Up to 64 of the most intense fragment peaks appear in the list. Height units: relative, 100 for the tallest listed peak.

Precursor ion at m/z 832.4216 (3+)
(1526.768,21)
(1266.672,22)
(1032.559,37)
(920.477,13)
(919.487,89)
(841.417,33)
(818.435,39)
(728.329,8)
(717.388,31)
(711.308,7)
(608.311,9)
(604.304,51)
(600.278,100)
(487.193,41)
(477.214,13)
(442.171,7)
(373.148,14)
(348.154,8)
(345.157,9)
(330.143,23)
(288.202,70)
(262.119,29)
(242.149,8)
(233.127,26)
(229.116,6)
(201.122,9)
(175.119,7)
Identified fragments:
| m/z | ion |
|---|---|
| 175.119 | y(1) |
| 201.122 | internal LS |
| 229.116 | internal DL |
| 242.149 | internal LQ |
| 262.119 | internal NF |
| 288.202 | y(2) |
| 330.143 | internal PYS-H2O |
| 345.157 | a(3) |
| 348.154 | internal PYS |
| 373.148 | b(3) |
| 487.193 | b(4) |
| 600.278 | b(5) |
| 604.304 | y(5) |
| 608.311 | internal PYSFI |
| 711.308 | b(6)-NH3 |
| 717.388 | y(6) |
| 728.329 | b(6) |
| 818.435 | y(7) |
| 841.417 | b(7) |
| 919.487 | y(8) |
| 1032.559 | y(9) |
| 1266.672 | y(11) |
| 1526.768 | y(13) |
Proposed peptide: (-17.03)-QNFNLQLQPYSFITTLSNDLR [99%]
Formula: C113H171N29O35
Calculated monoisotopic mass: 2494.2492 Da
Mass error: -2.5 ppm
Share of listed intensity explained: 92%
Neutral mass: 2494.243 Da
Residues whose order the peaks leave open: Q1-F3, P9-Y10, S11-F12, S17-D19

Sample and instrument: Proteins were digested with trypsin. Instrument: Q Exactive Plus.